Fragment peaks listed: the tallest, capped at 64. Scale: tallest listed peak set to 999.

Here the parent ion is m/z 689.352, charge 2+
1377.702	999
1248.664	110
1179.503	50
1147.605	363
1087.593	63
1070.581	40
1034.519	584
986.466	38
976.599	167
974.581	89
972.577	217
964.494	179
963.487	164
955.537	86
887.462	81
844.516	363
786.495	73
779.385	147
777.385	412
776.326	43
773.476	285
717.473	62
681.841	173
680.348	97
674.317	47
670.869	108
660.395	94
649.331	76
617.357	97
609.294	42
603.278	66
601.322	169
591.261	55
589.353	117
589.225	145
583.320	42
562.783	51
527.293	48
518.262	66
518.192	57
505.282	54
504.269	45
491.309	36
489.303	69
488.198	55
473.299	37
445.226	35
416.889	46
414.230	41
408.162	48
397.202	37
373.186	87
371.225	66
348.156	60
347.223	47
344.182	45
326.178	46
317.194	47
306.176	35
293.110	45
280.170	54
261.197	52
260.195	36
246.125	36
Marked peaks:
  260.195 y2
  504.269 y4
  617.357 y5
  777.385 y6
  963.487 y7
  1034.519 y8
  1147.605 y9
  1248.664 y10
  344.182 b3
  601.322 b5
  397.202 b4-H2O
  583.320 b5-H2O
  986.466 b8-NH3
  680.348 prec-H2O++
  1377.702 prec
  518.192 internal C(cam)IED
  964.494 y7 iso1
Peptide: ETIAK(cm)C(cam)IEDLK
Match probability: 75%
Observed mass: 1376.689 Da

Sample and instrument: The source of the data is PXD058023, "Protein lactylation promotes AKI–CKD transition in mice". This sample is of Mus musculus origin. Sample details: material: kidney. Enzyme: trypsin. Run on timsTOF Pro. Fragments with a clear isotope pattern were recalculated as singly charged ions.